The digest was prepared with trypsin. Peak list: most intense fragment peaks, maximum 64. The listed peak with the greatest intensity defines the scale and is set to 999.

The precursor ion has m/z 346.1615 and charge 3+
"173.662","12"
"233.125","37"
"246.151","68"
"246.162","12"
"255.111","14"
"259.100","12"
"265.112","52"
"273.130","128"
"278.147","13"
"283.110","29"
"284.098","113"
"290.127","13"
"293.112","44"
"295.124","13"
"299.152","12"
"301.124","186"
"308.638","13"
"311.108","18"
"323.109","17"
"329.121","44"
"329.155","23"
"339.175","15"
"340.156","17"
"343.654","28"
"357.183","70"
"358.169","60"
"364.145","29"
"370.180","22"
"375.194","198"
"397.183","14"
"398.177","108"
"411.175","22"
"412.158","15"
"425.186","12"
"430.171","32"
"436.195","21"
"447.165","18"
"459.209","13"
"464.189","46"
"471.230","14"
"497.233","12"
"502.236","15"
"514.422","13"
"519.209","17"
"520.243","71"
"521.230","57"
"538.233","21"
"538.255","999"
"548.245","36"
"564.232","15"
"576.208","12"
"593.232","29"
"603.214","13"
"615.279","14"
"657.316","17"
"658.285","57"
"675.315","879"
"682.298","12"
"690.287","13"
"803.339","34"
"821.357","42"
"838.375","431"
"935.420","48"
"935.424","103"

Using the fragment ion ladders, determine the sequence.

Precursor at m/z 346.1615 and 3+, hence neutral mass 1035.463 Da.

For the y series, read from the C-terminus and start from water plus a proton (19.018):
y2 246.151: +227.133 = a gap that could be A + R, or L/I + N, or Q + V
y3 375.194: +129.043 = E
y4 538.255: +163.061 = Y
y5 675.315: +137.060 = H
y6 838.375: +163.060 = Y
y7 935.424: +97.049 = P
Intact peptide (MH+) less the final y ion: 101.05 = T

That gives TPYHYE<gap 227.133>; these steps do not settle the rest.

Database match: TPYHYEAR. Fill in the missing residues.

227.133 = AR (calculated 227.138)
Calculated mass 1035.477 Da; observed 1035.463 Da.

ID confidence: 0.99
Assigned peaks: 246.151 = y_2, 273.130 = int. YH-CO, 293.112 = int. YE, 301.124 = int. YH, 329.155 = y_5-H2O++, 340.156 = parent-H2O+++, 357.183 = y_3-H2O, 358.169 = y_3-NH3, 364.145 = int. YEA, 375.194 = y_3, 398.177 = int. PYH, 411.175 = y_6-NH3++, 459.209 = y_7-H2O++, 464.189 = int. YHY, 520.243 = y_4-H2O, 521.230 = y_4-NH3, 538.255 = y_4, 593.232 = int. YHYE, 658.285 = y_5-NH3, 675.315 = y_5, 838.375 = y_6, 935.424 = y_7